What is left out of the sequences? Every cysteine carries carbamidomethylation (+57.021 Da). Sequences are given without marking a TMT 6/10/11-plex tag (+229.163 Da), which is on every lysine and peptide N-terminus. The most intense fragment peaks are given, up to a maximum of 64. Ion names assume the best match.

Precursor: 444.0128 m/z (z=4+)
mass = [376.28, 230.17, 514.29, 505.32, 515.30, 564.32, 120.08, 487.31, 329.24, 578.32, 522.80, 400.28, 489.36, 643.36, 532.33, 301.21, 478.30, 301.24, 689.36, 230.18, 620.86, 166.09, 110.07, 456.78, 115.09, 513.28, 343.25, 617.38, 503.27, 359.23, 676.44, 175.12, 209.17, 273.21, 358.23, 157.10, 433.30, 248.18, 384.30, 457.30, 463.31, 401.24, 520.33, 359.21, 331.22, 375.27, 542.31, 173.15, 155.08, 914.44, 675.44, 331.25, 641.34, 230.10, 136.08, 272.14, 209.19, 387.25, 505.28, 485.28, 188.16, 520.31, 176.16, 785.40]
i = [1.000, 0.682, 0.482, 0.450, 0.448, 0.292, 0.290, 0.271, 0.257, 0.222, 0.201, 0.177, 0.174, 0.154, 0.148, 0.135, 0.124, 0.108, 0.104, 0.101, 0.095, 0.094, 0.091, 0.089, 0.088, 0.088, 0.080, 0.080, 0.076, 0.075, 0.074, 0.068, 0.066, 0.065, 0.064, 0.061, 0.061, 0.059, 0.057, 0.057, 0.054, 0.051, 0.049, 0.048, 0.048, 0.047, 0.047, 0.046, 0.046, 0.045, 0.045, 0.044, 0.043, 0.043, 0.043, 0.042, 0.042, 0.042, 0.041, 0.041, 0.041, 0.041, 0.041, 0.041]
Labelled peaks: [(376.28, "y1 +K"), (505.32, "y2 +E"), (329.24, "b1 +V"), (400.28, "b2 +A"), (515.30, "b3 +D"), (643.36, "b4 +Q"), (456.78, "b6^2 +LR"), (514.29, "b7^2 +D"), (578.32, "b8^2 +Q"), (620.86, "y8-H2O^2"), (505.28, "b7-H2O^2"), (301.24, "a1"), (487.31, "a3"), (272.14, "int(RD)"), (513.28, "int(DQLR)"), (230.17, "whole tag")]
What it could be:
* VADQLRDQLEK: 99%
Molecular formula: C71[13C]8H135N19[15N]2O24
Calculated monoisotopic mass: 1772.0198 Da
Species: Homo sapiens
Measured neutral mass: 1772.022 Da

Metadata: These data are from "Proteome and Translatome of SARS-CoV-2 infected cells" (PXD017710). The sample is from Homo sapiens. The proteins underwent trypsin digestion. Instrument: Q Exactive HF, HCD.